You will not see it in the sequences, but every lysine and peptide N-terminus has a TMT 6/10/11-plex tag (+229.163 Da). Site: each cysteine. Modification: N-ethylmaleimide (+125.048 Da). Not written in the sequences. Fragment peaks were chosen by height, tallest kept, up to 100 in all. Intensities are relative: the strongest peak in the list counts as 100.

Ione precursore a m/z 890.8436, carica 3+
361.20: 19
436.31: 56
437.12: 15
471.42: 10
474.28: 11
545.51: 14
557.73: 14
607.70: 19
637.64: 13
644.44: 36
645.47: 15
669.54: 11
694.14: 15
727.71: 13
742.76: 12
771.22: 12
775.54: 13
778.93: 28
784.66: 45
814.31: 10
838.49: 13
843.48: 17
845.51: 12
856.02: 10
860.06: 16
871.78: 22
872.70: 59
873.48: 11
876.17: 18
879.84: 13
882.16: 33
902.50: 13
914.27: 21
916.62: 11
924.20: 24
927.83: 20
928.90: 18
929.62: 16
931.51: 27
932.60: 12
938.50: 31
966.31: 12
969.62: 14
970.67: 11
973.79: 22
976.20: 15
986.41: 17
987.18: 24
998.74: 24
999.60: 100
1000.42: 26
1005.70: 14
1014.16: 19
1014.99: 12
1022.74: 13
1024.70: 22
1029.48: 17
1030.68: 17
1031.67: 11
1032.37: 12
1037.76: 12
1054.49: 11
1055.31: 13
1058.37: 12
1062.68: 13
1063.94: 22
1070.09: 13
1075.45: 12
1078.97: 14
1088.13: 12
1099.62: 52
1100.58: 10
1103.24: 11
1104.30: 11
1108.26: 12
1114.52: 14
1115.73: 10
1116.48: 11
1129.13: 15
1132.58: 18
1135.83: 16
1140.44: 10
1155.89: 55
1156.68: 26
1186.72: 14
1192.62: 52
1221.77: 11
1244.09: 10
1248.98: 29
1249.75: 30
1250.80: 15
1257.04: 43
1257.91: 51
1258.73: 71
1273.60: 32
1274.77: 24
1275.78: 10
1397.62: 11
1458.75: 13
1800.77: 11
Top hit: MIAVCQNVALSAEDKLLLR
Confidence: 99%
PTMs: only the fixed ones | Elemental formula: C112[13C]8H206N28[15N]2O33S2 | Monoisotopic mass: 2669.5014 Da | Intensity explained: 25% | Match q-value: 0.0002 | Protein's organism: Mus musculus | Observed mass: 2669.509 Da
Peak labels:
361.20 b1
436.31 y5 2+
474.28 b2
637.64 y9 2+
644.44 b4
645.47 b4 iso1
694.14 y10 2+
871.78 y5
969.62 y6-NH3
970.67 y6-NH3 iso1
1014.16 y15 2+
1063.94 y16 2+
1078.97 b15 2+
1114.52 b7
1135.83 b16 2+
1155.89 y18 2+
1186.72 y8
1192.62 b17 2+
1248.98 b18 2+
1273.60 y9
1274.77 y9 iso1
1397.62 b10

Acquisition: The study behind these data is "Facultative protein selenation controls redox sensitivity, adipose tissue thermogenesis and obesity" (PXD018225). Sample organism: Mus musculus. Peptides were produced with trypsin as the protease. These are CID spectra acquired on LTQ Orbitrap Velos. Fragment masses are of low resolution, good to about 0.5 m/z.